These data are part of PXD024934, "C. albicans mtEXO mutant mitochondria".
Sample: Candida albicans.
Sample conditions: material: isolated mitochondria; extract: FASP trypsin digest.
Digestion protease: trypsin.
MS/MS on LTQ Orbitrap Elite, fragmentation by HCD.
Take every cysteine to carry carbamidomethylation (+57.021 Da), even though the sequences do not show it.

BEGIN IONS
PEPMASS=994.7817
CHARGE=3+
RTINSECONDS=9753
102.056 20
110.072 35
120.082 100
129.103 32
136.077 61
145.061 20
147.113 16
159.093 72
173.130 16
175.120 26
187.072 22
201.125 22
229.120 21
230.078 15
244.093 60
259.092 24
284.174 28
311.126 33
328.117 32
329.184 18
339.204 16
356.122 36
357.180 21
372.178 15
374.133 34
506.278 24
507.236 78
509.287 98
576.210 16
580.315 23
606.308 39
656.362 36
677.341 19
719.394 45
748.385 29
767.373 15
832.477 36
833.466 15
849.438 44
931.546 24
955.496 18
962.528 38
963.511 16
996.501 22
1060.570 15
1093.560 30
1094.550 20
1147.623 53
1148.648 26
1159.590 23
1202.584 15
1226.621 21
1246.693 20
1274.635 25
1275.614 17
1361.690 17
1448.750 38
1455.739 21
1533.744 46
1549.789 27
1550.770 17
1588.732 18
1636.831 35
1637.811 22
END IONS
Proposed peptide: SGGGDMAGSEIADFVENADGFAEVFPQHK - strong
Modified residues: none
Precursor error: +3.2 ppm
Matched intensity: 33%
Bonds covered: 11 of 28
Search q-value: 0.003
Measured neutral mass: 2981.323 Da
Stretches of unproven order: S1-G2, G3-D5, M6-A7, G8-V15, E16-A18, G20-F21, A22-V24, P26-Q27
Fragment annotation: 102.056 -> imm. E | 110.072 -> imm. H | 120.082 -> imm. F | 129.103 -> y1-H2O | 145.061 -> b2 | 147.113 -> y1 | 230.078 -> internal GGD | 244.093 -> internal ADG | 284.174 -> y2 | 356.122 -> b5-H2O | 374.133 -> b5 | 509.287 -> y4 | 576.210 -> b7 | 656.362 -> y5 | 955.496 -> y8 | 1159.590 -> y10 | 1274.635 -> y11 | 1588.732 -> y14